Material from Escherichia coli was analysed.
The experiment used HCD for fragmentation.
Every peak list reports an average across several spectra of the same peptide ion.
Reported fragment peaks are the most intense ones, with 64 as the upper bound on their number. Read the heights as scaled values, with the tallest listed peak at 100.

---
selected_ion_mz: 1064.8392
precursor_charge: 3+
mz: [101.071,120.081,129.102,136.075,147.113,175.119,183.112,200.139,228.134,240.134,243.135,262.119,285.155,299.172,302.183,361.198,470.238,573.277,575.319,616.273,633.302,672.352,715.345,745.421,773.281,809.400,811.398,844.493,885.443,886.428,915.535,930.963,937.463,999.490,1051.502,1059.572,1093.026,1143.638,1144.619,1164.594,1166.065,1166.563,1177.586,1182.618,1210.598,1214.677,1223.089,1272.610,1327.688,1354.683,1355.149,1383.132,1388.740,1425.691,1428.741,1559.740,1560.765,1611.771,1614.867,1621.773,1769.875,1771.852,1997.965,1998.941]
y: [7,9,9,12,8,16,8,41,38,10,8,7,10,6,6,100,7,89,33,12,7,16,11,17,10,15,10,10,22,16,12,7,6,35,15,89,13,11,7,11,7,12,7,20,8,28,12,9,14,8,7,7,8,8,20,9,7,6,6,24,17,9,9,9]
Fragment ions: 361.198 (y2), 573.277 (y4), 200.139 (a2), 228.134 (b2), 885.443 (y14++), 1769.875 (y14), 175.119 (y1), 672.352 (y5), 1051.502 (y8), 809.400 (y6), 616.273 (b6-NH3), 136.075 (Imm-Y), 715.345 (b7-NH3), 1164.594 (y9), 285.155 (b3), 120.081 (Imm-F), 1559.740 (y12), 262.119 (int(NF)), 633.302 (b6), 470.238 (b5), 1560.765 (y12 isotope), 101.071 (Imm-Q), 937.463 (y7), 299.172 (int(LGQ))
Peptide: NLGQGYVNFGEPM(ox)PLMTYLNQHVPDWR (near certain, 99%)
Modifications: oxidation on M13 | Molecular formula: C144H210N38O41S2 | Theoretical neutral mass: 3191.4957 Da | Share of listed intensity explained: 47% | Bonds covered: 14 of 26 | Species: Escherichia coli | Stretches of unproven order: N1-L2, Q4-G5, V7-M13, P14-L15, M16-Y18, P24-D25